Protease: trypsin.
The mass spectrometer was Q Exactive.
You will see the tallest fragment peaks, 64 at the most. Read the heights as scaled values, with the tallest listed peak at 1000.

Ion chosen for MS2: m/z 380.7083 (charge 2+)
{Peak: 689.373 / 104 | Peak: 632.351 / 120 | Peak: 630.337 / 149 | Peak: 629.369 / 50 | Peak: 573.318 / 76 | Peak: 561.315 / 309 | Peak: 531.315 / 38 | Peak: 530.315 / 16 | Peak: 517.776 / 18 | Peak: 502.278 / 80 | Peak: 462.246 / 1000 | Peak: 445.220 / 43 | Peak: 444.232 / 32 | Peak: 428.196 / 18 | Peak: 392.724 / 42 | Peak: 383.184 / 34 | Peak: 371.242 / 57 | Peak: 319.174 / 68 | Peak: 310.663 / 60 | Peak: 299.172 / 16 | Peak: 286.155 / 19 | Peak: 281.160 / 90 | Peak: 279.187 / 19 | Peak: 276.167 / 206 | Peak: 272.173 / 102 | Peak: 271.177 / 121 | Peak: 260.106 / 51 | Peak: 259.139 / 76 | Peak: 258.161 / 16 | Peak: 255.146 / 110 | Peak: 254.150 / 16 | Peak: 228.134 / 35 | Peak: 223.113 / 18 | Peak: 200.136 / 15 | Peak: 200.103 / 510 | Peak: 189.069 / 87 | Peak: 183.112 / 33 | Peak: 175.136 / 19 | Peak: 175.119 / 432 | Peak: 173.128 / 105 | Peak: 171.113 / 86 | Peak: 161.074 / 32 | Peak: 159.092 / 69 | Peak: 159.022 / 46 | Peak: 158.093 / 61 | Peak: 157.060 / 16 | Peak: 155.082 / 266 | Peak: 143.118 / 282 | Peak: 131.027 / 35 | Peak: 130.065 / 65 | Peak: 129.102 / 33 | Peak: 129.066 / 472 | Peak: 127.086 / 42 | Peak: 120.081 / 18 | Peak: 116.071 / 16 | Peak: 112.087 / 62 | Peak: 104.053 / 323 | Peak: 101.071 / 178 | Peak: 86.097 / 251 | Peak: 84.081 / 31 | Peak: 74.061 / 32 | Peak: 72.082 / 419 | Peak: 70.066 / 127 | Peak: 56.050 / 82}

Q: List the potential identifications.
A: AGAVWTR
Estimated probability: 0.99
Alternative assignments: none close

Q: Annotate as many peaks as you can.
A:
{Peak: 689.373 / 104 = y6 | Peak: 632.351 / 120 = y5 | Peak: 630.337 / 149 = ? | Peak: 629.369 / 50 = ? | Peak: 573.318 / 76 = ? | Peak: 561.315 / 309 = y4 | Peak: 531.315 / 38 = ? | Peak: 530.315 / 16 = ? | Peak: 517.776 / 18 = ? | Peak: 502.278 / 80 = ? | Peak: 462.246 / 1000 = y3 | Peak: 445.220 / 43 = y3-NH3 | Peak: 444.232 / 32 = y3-H2O | Peak: 428.196 / 18 = ? | Peak: 392.724 / 42 = ? | Peak: 383.184 / 34 = ? | Peak: 371.242 / 57 = ? | Peak: 319.174 / 68 = ? | Peak: 310.663 / 60 = ? | Peak: 299.172 / 16 = b4 | Peak: 286.155 / 19 = internal VW | Peak: 281.160 / 90 = y4²⁺ | Peak: 279.187 / 19 = ? | Peak: 276.167 / 206 = y2 | Peak: 272.173 / 102 = ? | Peak: 271.177 / 121 = a4 | Peak: 260.106 / 51 = ? | Peak: 259.139 / 76 = y2-NH3 | Peak: 258.161 / 16 = internal VW-CO | Peak: 255.146 / 110 = ? | Peak: 254.150 / 16 = ? | Peak: 228.134 / 35 = internal GAV | Peak: 223.113 / 18 = ? | Peak: 200.136 / 15 = ? | Peak: 200.103 / 510 = b3 | Peak: 189.069 / 87 = ? | Peak: 183.112 / 33 = ? | Peak: 175.136 / 19 = ? | Peak: 175.119 / 432 = y1 | Peak: 173.128 / 105 = ? | Peak: 171.113 / 86 = internal AV | Peak: 161.074 / 32 = ? | Peak: 159.092 / 69 = immonium W | Peak: 159.022 / 46 = ? | Peak: 158.093 / 61 = y1-NH3 | Peak: 157.060 / 16 = ? | Peak: 155.082 / 266 = ? | Peak: 143.118 / 282 = internal AV-CO | Peak: 131.027 / 35 = ? | Peak: 130.065 / 65 = ? | Peak: 129.102 / 33 = ? | Peak: 129.066 / 472 = b2 | Peak: 127.086 / 42 = ? | Peak: 120.081 / 18 = ? | Peak: 116.071 / 16 = ? | Peak: 112.087 / 62 = immonium R-NH3 | Peak: 104.053 / 323 = ? | Peak: 101.071 / 178 = a2 | Peak: 86.097 / 251 = ? | Peak: 84.081 / 31 = ? | Peak: 74.061 / 32 = immonium T | Peak: 72.082 / 419 = immonium V | Peak: 70.066 / 127 = ? | Peak: 56.050 / 82 = ?}
Further peaks fit a co-eluting peptide: MGAMVPR (2+, m/z 381.19): b2 189.07, b3 260.11, y2 272.17, y3 371.24, y4 502.28, y5 573.32, y6 630.34